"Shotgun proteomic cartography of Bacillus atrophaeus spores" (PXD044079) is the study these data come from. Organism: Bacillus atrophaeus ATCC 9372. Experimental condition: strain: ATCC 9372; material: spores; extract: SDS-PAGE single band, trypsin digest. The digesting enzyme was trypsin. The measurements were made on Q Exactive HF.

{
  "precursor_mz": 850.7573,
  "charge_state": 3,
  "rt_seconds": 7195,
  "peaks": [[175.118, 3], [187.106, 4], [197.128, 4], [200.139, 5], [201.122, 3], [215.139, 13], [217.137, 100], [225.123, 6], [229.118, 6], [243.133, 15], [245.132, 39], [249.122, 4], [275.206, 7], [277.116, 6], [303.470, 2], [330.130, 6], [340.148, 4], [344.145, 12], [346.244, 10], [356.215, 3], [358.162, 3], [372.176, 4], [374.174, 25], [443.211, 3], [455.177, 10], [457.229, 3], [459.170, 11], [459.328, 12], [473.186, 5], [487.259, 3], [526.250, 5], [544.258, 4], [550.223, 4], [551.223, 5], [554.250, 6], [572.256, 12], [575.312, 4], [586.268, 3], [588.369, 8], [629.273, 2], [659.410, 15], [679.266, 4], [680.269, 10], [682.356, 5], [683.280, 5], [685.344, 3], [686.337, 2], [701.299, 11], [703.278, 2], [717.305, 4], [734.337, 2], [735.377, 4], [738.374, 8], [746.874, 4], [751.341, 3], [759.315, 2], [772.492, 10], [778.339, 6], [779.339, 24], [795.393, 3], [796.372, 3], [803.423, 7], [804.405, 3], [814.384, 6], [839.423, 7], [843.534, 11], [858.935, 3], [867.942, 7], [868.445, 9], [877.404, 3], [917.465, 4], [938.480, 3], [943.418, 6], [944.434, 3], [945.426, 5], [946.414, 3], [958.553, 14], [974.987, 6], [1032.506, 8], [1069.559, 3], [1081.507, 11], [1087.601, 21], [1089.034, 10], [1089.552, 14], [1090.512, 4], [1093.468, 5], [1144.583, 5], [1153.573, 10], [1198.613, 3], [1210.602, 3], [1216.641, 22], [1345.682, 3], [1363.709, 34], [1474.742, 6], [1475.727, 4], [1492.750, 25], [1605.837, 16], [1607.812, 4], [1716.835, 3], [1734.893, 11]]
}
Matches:
1. MLELDDVELEFEEDALAEIAKK: 99%
Precursor error: +1.7 ppm | Matched intensity: 72% | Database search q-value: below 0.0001 | Species: Bacillus atrophaeus | Measured neutral mass: 2549.250 Da | Stretches of unproven order: M1-L2
Annotated peaks: 200.139 -> int AK; 201.122 -> int LD-CO; 215.139 -> int LE-CO; 217.137 -> a2; 225.123 -> int LE-H2O; 229.118 -> int LD; 243.133 -> int LE; 245.132 -> b2; 249.122 -> int EF-CO; 275.206 -> y2; 277.116 -> int EF; 330.130 -> int DDV; 340.148 -> int ELD-H2O; 344.145 -> int LDD; 346.244 -> y3; 356.215 -> int LEL; 358.162 -> int ELD; 372.176 -> int ELE; 374.174 -> b3; 443.211 -> int LDDV; 457.229 -> int DVEL; 459.170 -> int DDVE; 459.328 -> y4; 473.186 -> int ELDD; 487.259 -> b4; 588.369 -> y5; 659.410 -> y6; 682.356 -> y12^2; 717.305 -> b6; 738.374 -> y13-NH3^2; 746.874 -> y13^2; 772.492 -> y7; 803.423 -> y14^2; 843.534 -> y8; 858.935 -> y15-H2O^2; 867.942 -> y15^2; 868.445 -> y15^2 13C; 917.465 -> y16^2; 945.426 -> b8; 958.553 -> y9; 974.987 -> y17^2; 1032.506 -> y18^2; 1087.601 -> y10; 1089.034 -> y19^2; 1153.573 -> y20^2; 1198.613 -> y11-H2O; 1216.641 -> y11; 1345.682 -> y12-H2O; 1363.709 -> y12; 1474.742 -> y13-H2O; 1475.727 -> y13-NH3; 1492.750 -> y13; 1605.837 -> y14; 1734.893 -> y15